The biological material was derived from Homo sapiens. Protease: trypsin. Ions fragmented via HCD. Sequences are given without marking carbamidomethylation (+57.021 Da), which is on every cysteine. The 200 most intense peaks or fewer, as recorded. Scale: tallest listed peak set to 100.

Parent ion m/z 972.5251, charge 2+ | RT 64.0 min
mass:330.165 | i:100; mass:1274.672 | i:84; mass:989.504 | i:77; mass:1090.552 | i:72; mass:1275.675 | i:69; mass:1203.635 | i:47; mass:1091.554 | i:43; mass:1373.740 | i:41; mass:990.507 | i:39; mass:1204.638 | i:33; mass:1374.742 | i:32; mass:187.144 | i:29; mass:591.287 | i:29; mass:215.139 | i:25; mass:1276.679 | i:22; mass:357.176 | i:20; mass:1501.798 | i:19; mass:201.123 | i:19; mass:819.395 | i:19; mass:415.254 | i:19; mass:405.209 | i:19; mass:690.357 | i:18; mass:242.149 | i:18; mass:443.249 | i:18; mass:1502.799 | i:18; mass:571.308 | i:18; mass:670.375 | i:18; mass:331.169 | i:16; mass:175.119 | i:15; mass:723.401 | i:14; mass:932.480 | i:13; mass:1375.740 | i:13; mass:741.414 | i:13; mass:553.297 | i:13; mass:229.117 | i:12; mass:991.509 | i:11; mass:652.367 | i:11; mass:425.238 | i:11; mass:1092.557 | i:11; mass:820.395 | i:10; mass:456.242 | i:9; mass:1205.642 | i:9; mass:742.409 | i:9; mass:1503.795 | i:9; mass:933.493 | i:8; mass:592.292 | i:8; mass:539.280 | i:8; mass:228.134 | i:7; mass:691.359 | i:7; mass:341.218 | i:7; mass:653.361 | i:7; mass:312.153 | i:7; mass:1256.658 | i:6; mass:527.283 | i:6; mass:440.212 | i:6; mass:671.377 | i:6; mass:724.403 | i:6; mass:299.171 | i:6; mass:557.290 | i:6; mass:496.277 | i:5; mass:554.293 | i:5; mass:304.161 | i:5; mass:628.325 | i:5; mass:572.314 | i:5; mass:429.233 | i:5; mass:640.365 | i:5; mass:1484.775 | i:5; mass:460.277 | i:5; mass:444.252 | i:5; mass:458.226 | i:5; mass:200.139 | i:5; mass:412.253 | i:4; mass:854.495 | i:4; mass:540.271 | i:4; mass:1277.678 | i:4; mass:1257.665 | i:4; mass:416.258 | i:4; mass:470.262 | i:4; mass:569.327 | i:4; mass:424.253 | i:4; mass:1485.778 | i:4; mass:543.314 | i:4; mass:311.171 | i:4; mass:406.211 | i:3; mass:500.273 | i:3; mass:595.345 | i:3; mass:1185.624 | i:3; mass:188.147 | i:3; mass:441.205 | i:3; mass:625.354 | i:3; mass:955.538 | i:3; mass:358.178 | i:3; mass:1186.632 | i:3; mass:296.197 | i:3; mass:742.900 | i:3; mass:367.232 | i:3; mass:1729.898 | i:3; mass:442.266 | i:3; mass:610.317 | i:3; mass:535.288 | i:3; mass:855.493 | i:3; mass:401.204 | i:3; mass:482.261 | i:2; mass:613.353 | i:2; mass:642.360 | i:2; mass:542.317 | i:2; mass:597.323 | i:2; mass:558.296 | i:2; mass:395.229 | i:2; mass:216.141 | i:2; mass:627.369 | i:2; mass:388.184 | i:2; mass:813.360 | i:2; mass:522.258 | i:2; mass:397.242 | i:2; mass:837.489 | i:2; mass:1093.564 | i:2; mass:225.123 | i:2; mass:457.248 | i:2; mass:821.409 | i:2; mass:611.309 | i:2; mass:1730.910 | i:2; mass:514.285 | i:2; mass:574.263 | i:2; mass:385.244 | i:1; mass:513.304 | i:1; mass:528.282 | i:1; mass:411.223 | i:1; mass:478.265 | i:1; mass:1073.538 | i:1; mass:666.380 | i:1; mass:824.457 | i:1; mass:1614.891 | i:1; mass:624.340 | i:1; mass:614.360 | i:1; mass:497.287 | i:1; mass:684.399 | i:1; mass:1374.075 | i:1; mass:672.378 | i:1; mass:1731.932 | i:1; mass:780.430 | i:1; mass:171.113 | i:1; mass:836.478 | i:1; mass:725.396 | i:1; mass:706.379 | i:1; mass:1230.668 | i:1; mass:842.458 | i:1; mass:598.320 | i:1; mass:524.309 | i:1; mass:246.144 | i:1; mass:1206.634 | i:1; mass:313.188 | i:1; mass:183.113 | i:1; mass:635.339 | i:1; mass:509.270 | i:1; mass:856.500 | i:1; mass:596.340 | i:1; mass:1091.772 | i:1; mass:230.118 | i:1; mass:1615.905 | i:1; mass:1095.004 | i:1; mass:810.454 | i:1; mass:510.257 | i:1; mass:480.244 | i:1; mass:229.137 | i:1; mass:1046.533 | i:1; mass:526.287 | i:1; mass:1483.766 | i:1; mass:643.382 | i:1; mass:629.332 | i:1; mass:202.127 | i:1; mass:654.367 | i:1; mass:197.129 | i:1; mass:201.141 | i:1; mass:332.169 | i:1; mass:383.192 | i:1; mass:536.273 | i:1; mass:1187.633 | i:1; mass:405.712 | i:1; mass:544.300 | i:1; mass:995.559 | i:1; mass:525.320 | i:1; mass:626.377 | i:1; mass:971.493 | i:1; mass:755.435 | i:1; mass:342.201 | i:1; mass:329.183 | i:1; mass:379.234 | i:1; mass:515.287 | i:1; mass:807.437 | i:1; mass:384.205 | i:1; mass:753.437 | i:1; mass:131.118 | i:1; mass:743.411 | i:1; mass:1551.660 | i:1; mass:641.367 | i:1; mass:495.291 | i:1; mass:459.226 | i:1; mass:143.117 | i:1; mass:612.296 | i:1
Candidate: TLDIQVALTGLEVWTER, probability 99%
Modified residues: none
Error: -0.4 ppm
Explained intensity: 85%
Bonds covered: 15 of 16
Measured neutral mass: 1943.036 Da
Order not fixed by the main ion series: T1-L2
Peak assignments:
ion	m/z
y1+ +R	175.12
y2+ +E	304.16
y3+ +T	405.21
y4+ +W	591.29
y5+ +V	690.36
y6+ +E	819.40
y7+ +L	932.48
y8+ +G	989.50
y9+ +T	1090.55
y10+ +L	1203.64
y11+ +A	1274.67
y12+ +V	1373.74
y13+ +Q	1501.80
y14+ +I	1614.89
y15+ +D	1729.90
b2+ +TL	215.14
b3+ +D	330.17
b4+ +I	443.25
b5+ +Q	571.31
b6+ +V	670.38
b7+ +A	741.41
b8+ +L	854.50
b9+ +T	955.54
y3-NH3+	388.18
y4-NH3+	574.26
y10-H2O+	1185.62
y11-H2O+	1256.66
y13-NH3+	1484.78
b2-H2O+	197.13
b3-H2O+	312.15
b4-H2O+	425.24
b5-H2O+	553.30
b6-H2O+	652.37
b7-H2O+	723.40
a2+	187.14
a4+	415.25
a5+	543.31
int VA-CO	143.12
int VA	171.11
int QV-CO	200.14
int LD-CO	201.12
int QV	228.13
int LD	229.12
int IQ	242.15
int QVA	299.17
int IQV	341.22
int LDI	342.20
int DIQ	357.18
int VALT	385.24
int TGLE	401.20
int IQVA	412.25
int DIQV	456.24
int LDIQ	470.26
int LEVW	528.28
a2+ iso1	188.15
int QV-CO iso1	201.14
int LD-CO iso1	202.13
b2+ iso1	216.14
int QV iso1	229.14
int LD iso1	230.12
b3+ iso1	331.17
b3+ iso2	332.17
int DIQ iso1	358.18
y3+ iso1	406.21
a4+ iso1	416.26
b4+ iso1	444.25
int DIQV iso1	457.25
b5+ iso1	572.31
y4+ iso1	592.29
b6+ iso1	671.38
b6+ iso2	672.38
y5+ iso1	691.36
b7-H2O+ iso1	724.40
y6+ iso1	820.40
b8+ iso1	855.49
b8+ iso2	856.50
y8+ iso1	990.51
y8+ iso2	991.51
y9+ iso1	1091.55
y9+ iso2	1092.56
y9+ iso3	1093.56
y10-H2O+ iso1	1186.63
y10-H2O+ iso2	1187.63
y10+ iso1	1204.64
y10+ iso2	1205.64
y11-H2O+ iso1	1257.67
y11+ iso1	1275.68
y11+ iso2	1276.68
y11+ iso3	1277.68
y12+ iso1	1374.74
y12+ iso2	1375.74
y13-NH3+ iso1	1485.78
y13+ iso1	1502.80
y13+ iso2	1503.80
y14+ iso1	1615.91
y15+ iso1	1730.91